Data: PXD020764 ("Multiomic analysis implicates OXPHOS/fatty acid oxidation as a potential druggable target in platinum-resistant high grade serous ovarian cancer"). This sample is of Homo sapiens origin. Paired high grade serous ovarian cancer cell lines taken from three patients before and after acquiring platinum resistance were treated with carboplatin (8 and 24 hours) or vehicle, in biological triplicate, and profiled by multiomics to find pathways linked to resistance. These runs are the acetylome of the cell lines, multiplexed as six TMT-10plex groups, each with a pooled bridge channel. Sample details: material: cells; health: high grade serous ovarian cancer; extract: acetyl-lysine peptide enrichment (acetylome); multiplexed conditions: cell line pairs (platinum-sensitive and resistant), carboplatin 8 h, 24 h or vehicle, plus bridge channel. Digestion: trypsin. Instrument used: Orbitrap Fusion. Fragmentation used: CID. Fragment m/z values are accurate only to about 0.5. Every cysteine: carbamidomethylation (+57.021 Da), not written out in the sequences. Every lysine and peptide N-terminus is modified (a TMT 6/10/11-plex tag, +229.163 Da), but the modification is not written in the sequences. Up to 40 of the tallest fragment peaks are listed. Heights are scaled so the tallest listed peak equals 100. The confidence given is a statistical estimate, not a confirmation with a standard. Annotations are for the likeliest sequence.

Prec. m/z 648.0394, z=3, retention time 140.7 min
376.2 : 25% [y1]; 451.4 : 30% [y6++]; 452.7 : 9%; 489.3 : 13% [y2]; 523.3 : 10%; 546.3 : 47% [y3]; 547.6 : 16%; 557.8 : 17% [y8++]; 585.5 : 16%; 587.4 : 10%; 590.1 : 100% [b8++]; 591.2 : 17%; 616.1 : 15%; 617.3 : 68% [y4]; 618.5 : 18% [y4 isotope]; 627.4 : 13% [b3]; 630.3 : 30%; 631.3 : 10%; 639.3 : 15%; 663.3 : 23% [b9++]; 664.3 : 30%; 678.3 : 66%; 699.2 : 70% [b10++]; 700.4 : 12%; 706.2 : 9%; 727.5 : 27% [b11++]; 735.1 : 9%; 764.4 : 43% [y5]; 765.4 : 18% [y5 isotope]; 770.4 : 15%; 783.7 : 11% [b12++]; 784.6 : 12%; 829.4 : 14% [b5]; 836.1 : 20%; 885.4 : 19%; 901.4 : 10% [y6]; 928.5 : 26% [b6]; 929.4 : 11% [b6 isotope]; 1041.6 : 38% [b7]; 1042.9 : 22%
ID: YSFMAVIHFAGLK (firm)
Modifications: only the fixed ones; Formula: C88[13C]8H146N18[15N]2O20S; Error: +0.6 ppm; Cleavages seen: 9 of 12; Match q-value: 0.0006; Taxon: Homo sapiens; Observed mass: 1941.096 Da